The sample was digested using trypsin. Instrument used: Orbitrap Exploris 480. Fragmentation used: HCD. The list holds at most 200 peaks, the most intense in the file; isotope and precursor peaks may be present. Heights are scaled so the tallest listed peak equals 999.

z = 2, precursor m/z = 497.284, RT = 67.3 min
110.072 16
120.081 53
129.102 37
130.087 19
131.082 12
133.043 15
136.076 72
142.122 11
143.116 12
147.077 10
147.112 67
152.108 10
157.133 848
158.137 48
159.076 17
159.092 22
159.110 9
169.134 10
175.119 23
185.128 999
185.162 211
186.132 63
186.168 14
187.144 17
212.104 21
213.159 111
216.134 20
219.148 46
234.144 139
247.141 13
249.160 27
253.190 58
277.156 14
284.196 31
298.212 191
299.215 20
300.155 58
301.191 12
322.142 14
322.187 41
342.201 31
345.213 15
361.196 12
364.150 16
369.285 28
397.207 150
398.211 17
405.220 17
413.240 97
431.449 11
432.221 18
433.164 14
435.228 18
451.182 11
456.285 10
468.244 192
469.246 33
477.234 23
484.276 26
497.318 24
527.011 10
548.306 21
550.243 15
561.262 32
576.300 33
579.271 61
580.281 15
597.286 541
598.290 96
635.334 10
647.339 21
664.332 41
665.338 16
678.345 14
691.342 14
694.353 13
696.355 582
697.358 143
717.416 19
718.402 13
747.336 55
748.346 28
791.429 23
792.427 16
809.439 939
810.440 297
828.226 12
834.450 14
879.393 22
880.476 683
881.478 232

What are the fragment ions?
147.112 y1; 234.144 y2; 397.207 y3; 468.244 y4; 597.286 y5; 696.355 y6; 809.439 y7; 405.220 y7++; 880.476 y8; 185.128 b2; 298.212 b3; 129.102 y1-H2O; 130.087 y1-NH3; 216.134 y2-H2O; 579.271 y5-H2O; 678.345 y6-H2O; 791.429 y7-H2O; 157.133 a2; 213.159 internal LV; 284.196 internal ALV; 300.155 internal VEA; 342.201 internal LVE; 364.150 internal EAY; 413.240 internal ALVE; 451.182 internal EAYS; 136.076 imm Y; 158.137 a2 M+1; 186.132 b2 M+1; 299.215 b3 M+1; 398.211 y3 M+1; 469.246 y4 M+1; 598.290 y5 M+1; 697.358 y6 M+1; 792.427 y7-H2O M+1; 810.440 y7 M+1; 881.478 y8 M+1

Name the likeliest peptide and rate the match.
{"IALVEAYSK": "secure"}

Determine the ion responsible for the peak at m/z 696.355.
What appears at m/z 696.355 is y6, namely the last 6 residues (VEAYSK), charge 1+.

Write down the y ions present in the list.
y1, y2, y3, y4, y5, y6, y7 and y8.